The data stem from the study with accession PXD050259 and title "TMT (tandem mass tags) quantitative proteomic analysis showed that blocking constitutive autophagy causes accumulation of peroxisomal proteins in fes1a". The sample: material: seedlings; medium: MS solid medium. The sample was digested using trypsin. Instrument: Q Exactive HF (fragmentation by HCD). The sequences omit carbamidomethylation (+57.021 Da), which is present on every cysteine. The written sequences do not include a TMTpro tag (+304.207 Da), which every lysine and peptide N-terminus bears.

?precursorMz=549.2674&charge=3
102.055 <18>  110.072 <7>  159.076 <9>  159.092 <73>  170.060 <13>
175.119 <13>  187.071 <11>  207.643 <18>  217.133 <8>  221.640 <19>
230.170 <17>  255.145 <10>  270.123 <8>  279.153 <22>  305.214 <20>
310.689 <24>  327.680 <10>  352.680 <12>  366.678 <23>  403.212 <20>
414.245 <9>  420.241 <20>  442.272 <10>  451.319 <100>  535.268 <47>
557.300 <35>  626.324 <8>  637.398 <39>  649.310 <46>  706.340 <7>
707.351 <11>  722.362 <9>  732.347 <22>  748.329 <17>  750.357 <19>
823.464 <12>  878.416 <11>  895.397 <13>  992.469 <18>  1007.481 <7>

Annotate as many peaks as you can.
175.12 (y1 +R) | 403.21 (y3 +MP) | 748.33 (y6 +TED) | 895.40 (y7 +F) | 442.27 (b1 +H) | 221.64 (b1^2+) | 557.30 (b2 +D) | 279.15 (b2^2+) | 327.68 (b3^2+ +P) | 255.15 (y2-17) | 102.06 (immonium E) | 110.07 (immonium H) | 305.21 (tag ion)

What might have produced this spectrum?
#1 HDPPFTEDMPR - 90%
Further peaks fit a co-eluting peptide: DDNTAGEWK (3+), giving 451.32 (y1) | 535.27 (b2) | 637.40 (y2) | 649.31 (b3) | 750.36 (b4) | 823.46 (y4) | 878.42 (b6)